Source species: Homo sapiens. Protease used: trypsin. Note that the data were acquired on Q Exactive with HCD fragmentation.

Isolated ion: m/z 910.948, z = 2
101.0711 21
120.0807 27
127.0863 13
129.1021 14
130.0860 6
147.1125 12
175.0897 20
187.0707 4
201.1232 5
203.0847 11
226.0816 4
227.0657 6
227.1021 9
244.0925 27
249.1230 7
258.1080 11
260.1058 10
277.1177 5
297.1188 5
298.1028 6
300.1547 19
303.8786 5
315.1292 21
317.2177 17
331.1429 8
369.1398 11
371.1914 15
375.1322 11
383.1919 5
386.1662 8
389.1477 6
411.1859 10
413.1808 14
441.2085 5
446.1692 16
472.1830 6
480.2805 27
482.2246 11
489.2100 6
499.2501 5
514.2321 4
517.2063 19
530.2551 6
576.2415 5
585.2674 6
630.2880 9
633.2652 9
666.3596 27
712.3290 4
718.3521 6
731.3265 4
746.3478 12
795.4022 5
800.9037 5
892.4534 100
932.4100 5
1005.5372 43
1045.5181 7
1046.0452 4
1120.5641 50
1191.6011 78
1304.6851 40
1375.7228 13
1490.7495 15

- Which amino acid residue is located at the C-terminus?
  Lysine, K.

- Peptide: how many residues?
  The peptide is 16 residues long.

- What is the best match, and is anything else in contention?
  - AMQDALADLPEWYGIK	confident, 99%

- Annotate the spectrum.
  y1 (147.1125); y3 (317.2177); y4 (480.2805); y5 (666.3596); y6 (795.4022); y7 (892.4534); y8 (1005.5372); y9 (1120.5641); y10 (1191.6011); y11 (1304.6851); y12 (1375.7228); y13 (1490.7495); b2 (203.0847); b3 (331.1429); b4 (446.1692); b5 (517.2063); b6 (630.2880); y1-H2O (129.1021); y1-NH3 (130.0860); y14-H2O 2+ (800.9037); a2 (175.0897); a5 (489.2100); int DA (187.0707); int PE (227.1021); int QD (244.0925); int MQ (260.1058); int DAL (300.1547); int QDA (315.1292); int DALA (371.1914); int MQD (375.1322); int PEW (413.1808); int PEWY (576.2415); int PEWYG (633.2652); int PEWYGI (746.3478); immonium Q (101.0711)